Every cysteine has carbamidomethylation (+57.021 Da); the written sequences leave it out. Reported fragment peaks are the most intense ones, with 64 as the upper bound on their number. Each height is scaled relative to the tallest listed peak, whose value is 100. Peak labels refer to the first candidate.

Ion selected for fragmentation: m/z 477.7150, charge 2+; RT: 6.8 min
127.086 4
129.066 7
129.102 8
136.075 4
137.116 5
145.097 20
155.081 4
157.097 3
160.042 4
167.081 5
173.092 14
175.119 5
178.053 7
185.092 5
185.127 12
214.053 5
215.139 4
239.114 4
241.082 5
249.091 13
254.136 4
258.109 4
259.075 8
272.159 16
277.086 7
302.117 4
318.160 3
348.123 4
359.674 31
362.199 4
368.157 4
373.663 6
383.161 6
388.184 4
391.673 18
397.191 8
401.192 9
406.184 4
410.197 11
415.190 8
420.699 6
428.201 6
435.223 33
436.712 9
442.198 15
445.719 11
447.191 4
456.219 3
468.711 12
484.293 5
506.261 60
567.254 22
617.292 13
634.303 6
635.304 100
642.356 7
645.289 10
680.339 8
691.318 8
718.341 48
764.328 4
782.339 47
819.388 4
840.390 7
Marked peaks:
185.13 y1 +R[Label:13C(6)15N(4)]
272.16 y2 +S
435.22 y3 +Y
506.26 y4 +A
635.30 y5 +E
782.34 y6 +M[Oxidation]
391.67 y6++
442.20 y7++ +T
173.09 b2 +AT
617.29 y5-H2O
718.34 y6-CH4SO
764.33 y6-H2O
359.67 y6-CH4SO++
383.16 y6-NH3++
819.39 y7-CH4SO
410.20 y7-CH4SO++
155.08 b2-H2O
302.12 b3-H2O
145.10 a2
445.72 p-CH4SO++
468.71 p-H2O++
249.09 internal-TM[Oxidation]
259.08 internal-M[Oxidation]E-H2O
277.09 internal-M[Oxidation]E
348.12 internal-M[Oxidation]EA
136.08 immonium Y
Hits:
- ATM[Oxidation]EAYSR[Label:13C(6)15N(4)] 0.99
Modified residues: oxidation on M3 and a heavy SILAC label on R8 | Elemental formula: C32[13C]6H61N7[15N]4O15S | Theoretical neutral mass: 953.4152 Da | Cleavages seen: 7 of 7 | Species: Homo sapiens | Observed mass: 953.415 Da

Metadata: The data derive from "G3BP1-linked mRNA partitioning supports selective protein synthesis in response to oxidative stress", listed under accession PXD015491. Taxonomy: Homo sapiens. Recorded for this sample: strain: PC-3; material: cells; extract: streptavidin pull-down of APEX-biotinylated proteins; silac mix: light empty-vector APEX control and heavy APEX-G3BP1. Digestion enzyme: trypsin. Fragmentation by HCD; spectra measured on Orbitrap Fusion Lumos.